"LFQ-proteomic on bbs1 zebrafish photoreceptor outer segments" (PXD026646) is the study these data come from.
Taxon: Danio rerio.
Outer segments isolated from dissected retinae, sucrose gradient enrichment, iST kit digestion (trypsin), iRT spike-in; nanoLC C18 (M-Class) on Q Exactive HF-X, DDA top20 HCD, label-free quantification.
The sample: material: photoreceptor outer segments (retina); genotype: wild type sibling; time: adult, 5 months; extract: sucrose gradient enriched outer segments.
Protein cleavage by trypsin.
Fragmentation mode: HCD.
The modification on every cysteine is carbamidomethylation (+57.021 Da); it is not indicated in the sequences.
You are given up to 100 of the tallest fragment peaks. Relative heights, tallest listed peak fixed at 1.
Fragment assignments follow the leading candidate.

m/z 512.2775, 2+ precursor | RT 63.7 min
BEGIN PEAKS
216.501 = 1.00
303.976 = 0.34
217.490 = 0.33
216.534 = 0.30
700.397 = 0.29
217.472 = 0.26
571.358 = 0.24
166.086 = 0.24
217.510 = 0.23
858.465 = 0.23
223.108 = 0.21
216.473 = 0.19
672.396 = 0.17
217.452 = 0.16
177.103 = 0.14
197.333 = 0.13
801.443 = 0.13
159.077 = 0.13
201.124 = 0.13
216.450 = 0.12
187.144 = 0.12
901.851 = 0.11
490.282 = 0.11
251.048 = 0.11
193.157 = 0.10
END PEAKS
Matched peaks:
mz,ion
166.09,y1
223.11,y2
571.36,b5
700.40,b6
801.44,b7
858.47,b8
Best candidate: RTLSIETGF
Posterior probability: 0.99
Mods: none; Chemical formula: C45H74N12O15; Share of listed intensity explained: 24%; Cleavages seen: 4 of 8